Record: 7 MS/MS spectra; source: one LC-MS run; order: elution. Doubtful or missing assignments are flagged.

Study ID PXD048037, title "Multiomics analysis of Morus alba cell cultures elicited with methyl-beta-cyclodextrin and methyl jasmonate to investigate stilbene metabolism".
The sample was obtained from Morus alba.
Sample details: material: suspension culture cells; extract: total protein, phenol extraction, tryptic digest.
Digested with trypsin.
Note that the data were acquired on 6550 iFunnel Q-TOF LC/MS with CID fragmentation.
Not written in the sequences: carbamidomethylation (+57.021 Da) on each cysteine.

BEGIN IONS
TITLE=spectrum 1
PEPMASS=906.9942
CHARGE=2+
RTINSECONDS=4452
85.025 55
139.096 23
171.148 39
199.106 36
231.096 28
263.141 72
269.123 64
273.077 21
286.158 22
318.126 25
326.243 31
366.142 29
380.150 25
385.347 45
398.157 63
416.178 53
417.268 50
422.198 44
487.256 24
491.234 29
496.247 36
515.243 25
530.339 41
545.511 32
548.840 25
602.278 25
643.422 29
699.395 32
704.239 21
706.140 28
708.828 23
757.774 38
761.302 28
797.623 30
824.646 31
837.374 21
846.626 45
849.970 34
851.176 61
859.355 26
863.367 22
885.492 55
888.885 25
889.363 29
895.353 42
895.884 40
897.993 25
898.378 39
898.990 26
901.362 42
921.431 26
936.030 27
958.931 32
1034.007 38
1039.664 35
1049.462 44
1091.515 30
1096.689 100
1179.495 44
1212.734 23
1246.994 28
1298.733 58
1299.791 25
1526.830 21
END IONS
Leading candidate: [+43.0058]-AATEVSDGPVLSLINKR - 90%
Calculated mass: 1811.9741 Da
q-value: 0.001
Observed mass: 1811.974 Da
Peak labels:
b3-H2O	269.123
b4	416.178
b5	515.243
y4	530.339
y10++	548.840
b6	602.278
y5	643.422
y16++	849.970
parent-H2O++	897.993
y9	1039.664
y10	1096.689
y12	1298.733
y14	1526.830

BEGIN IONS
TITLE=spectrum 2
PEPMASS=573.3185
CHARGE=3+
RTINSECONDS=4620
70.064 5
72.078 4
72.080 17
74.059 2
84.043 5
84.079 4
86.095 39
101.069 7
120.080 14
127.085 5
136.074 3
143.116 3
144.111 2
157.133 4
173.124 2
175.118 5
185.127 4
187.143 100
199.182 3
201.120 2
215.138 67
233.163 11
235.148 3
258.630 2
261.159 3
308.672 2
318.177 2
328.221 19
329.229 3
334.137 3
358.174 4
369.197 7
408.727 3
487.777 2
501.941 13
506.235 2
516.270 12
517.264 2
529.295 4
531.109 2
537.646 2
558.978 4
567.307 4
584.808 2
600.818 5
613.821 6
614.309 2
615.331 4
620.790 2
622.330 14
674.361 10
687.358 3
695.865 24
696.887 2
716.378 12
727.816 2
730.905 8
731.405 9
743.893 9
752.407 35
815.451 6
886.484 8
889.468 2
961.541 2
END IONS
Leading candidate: TLLFGEK[+43.0058]AVTVFGHR - 90%
Calculated mass: 1716.9311 Da
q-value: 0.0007
Observed mass: 1716.934 Da
Peak labels:
immonium V	72.080
a1	74.059
immonium E-H2O	84.043
immonium L/I	86.095
immonium F	120.080
y1	175.118
a2	187.143
VT internal	201.120
b2	215.138
LF-CO internal	233.163
LF internal	261.159
LFG internal	318.177
b3	328.221
FGE internal	334.137
y3	369.197
y13+++	501.941
y4	516.270
y9++	529.295
parent-H2O+++	567.307
y10-H2O++	584.808
y11-NH3++	613.821
y5	615.331
y11++	622.330
y12-NH3++	687.358
y12++	695.865
y6	716.378
y13-NH3++	743.893
y13++	752.407
y7	815.451
y8	886.484

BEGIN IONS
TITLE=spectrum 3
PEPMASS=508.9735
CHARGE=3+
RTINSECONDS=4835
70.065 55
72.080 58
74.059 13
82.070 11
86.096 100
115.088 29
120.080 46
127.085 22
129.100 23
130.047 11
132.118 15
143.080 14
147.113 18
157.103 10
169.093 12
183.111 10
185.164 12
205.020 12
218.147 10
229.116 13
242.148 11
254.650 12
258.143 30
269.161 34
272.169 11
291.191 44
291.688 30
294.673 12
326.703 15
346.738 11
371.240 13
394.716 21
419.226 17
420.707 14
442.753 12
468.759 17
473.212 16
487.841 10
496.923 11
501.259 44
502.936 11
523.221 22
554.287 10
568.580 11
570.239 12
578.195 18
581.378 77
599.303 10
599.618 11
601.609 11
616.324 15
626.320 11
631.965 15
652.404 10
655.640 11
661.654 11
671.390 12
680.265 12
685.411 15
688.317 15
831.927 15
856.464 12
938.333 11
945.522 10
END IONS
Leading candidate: no confident match
Observed mass: 1523.899 Da

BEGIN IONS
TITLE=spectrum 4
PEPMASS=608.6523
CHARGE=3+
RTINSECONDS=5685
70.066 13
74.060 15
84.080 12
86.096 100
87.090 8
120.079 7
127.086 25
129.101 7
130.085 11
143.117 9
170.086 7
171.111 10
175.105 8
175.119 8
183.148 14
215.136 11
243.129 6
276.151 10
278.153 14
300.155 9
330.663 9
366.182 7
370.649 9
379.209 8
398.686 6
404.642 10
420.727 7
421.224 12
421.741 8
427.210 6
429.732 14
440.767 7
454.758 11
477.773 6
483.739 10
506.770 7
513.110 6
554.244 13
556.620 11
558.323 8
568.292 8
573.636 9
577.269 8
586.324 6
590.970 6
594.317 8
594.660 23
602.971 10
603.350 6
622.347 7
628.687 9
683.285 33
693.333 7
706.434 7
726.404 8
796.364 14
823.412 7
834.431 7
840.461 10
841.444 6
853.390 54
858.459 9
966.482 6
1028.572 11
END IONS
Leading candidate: LPDIFK[+43.0058]TLGLEYDEK - 75% or [+43.0058]-LPDIFKTLGLEYDEK - 15%
Too few site-determining ions to place the modification firmly.
Observed mass: 1822.935 Da
Peak labels (first sequence):
immonium P	70.066
y1++	74.060
immonium K-NH3	84.080
immonium L/I	86.096
immonium F	120.079
y1-H2O	129.101
y1-NH3	130.085
LG-CO internal	143.117
LG internal	171.111
a2	183.148
TL internal	215.136
y2	276.151
GLE internal	300.155
b6++	379.209
y6++	398.686
b7-H2O++	420.727
b7-NH3++	421.224
b7++	429.732
b8-NH3++	477.773
y8++	483.739
y4	554.244
a5	558.323
b5	586.324
parent-NH3+++	602.971
y5	683.285
y11++	693.333
y6	796.364
b7-H2O	840.461
b7-NH3	841.444
y7	853.390
b7	858.459
y8	966.482
b9	1028.572

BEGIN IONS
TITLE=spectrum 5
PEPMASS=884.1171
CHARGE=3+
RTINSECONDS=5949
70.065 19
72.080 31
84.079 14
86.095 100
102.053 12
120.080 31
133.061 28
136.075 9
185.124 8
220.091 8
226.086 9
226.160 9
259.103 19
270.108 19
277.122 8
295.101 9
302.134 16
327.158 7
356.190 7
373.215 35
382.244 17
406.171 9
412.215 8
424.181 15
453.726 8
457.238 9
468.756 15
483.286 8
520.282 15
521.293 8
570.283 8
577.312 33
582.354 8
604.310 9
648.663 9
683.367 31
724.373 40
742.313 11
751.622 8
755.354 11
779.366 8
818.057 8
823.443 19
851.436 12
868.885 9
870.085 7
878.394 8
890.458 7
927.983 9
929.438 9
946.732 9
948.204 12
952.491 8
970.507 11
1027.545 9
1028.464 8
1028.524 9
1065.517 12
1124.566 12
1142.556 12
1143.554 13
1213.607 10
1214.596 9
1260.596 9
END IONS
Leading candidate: SDVPK[+43.0058]ITPNELAEADGFVFGFPTR - 90%
Calculated mass: 2649.3075 Da
Observed mass: 2649.329 Da
Peak labels:
immonium P	70.065
immonium V	72.080
immonium L/I	86.095
immonium F	120.080
b3	302.134
y3-NH3	356.190
y3	373.215
PK[+43.0058]I internal	382.244
PK[+43.0058]IT internal	483.286
y4	520.282
b5	570.283
y5	577.312
b6	683.367
y6	724.373
y14-NH3++	755.354
y7	823.443
y8-H2O	952.491
y8	970.507
y9	1027.545
b19-H2O++	1028.524
b10	1124.566
y10	1142.556
y10 M+1	1143.554
y11	1213.607

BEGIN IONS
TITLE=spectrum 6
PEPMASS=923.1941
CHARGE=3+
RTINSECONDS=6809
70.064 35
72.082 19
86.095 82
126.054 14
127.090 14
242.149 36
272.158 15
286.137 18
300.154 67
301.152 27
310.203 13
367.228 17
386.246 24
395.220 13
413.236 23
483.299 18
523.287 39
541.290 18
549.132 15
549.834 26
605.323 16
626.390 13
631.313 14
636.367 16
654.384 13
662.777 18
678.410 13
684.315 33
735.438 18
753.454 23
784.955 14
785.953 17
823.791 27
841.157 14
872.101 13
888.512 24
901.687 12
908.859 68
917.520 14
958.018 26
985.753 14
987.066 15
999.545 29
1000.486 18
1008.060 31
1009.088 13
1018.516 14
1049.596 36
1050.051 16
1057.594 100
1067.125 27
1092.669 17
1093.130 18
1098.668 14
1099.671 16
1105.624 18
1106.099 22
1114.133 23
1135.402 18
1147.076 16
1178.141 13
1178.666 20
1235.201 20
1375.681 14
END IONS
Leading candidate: EGLLQLVSDK[+43.0058]TLLTDPIFRPLVEK - 30%
Observed mass: 2766.560 Da
Peak labels:
immonium P	70.064
immonium V	72.082
immonium L/I	86.095
LQ internal	242.149
a3	272.158
b3	300.154
b4	413.236
b5-H2O	523.287
b5	541.290
y9++	549.834
b11-H2O++	605.323
b6-H2O	636.367
b6	654.384
b7-H2O	735.438
b7	753.454
parent-NH3+++	917.520
y17-NH3++	999.545
y17++	1008.060
y18++	1057.594
y9	1098.668
y9 M+1	1099.671
y19-NH3++	1105.624
y19++	1114.133

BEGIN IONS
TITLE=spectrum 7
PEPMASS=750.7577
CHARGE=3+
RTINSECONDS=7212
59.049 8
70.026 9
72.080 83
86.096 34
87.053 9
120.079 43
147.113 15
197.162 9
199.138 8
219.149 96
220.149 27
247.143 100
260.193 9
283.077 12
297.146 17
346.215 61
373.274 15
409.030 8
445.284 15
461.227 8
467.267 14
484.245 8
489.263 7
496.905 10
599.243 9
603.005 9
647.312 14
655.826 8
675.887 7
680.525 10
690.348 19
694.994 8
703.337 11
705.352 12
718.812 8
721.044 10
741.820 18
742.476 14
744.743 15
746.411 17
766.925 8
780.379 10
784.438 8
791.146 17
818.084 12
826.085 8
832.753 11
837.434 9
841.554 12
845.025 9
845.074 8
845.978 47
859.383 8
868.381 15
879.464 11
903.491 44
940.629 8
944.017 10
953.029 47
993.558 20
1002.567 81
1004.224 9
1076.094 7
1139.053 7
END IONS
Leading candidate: VFVVDPMLATGGTVVAALNLIK with a sodium ion in place of a proton (+21.982 Da) (unlocalised) - 40%
Observed mass: 2249.251 Da
Peak labels:
immonium V	72.080
immonium L/I	86.096
immonium F	120.079
y1	147.113
a2	219.149
b2	247.143
y2	260.193
b3	346.215
y3	373.274
b4	445.284
y7	742.476
parent-H2O+++	744.743
y8	841.554
y18++	903.491
y9	940.629
y19-H2O++	944.017
y19++	953.029
y20-H2O++	993.558
y20++	1002.567
y21++	1076.094